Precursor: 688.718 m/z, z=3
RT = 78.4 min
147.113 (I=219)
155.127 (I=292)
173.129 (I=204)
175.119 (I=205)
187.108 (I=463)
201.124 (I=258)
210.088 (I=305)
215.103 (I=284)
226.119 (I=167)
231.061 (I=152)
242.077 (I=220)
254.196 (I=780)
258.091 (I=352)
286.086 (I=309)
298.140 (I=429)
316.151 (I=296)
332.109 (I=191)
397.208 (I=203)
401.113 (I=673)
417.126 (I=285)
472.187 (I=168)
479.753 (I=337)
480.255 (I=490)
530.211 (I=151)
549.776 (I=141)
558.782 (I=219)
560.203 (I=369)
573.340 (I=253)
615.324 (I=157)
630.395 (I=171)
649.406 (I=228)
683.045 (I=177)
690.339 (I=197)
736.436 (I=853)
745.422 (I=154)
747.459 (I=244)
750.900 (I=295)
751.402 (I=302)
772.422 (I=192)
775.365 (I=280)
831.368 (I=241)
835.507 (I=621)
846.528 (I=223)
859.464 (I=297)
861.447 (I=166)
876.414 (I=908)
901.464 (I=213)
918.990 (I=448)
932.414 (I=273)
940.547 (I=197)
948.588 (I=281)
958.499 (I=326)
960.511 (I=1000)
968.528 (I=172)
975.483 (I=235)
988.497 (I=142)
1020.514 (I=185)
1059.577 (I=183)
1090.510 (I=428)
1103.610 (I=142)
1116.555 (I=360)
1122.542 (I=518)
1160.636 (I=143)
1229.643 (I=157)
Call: KVTGGSLEESQLVSGVAFKK (prob. 0.99)
PTMs: none
Monoisotopic mass: 2063.1263 Da
Share of listed intensity explained: 26%
Protein match: T-complex protein 1 subunit eta (CCT7, Q9VHL2)
Residues: 198-217
Protein's organism: Drosophila melanogaster
Observed mass: 2063.132 Da
Stretches of unproven order: T3-E8, G15-K19
Fragment matches:
- y7, 736.436
- y8, 835.507
- y18²⁺, 918.990
- b11, 1116.555
- y17-H2O²⁺, 859.464
- y9, 948.588
- y11-H2O²⁺, 573.340
- y6, 649.406
- b11²⁺, 558.782
- y1, 147.113
- b9, 901.464
- b8, 772.422
- precursor-NH3³⁺, 683.045
- y19²⁺, 968.528
- b12, 1229.643
- b12²⁺, 615.324
- b10, 988.497
- b11-H2O²⁺, 549.776

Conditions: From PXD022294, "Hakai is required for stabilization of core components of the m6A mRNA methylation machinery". The sample was prepared from Drosophila melanogaster. Sample conditions: strain: S2R+; material: cells; silac mix: Hakai knockdown (heavy) vs lacZ control knockdown (light), forward. Proteins were subjected to digestion with trypsin. The instrument was Q Exactive Plus, and the fragmentation method was HCD.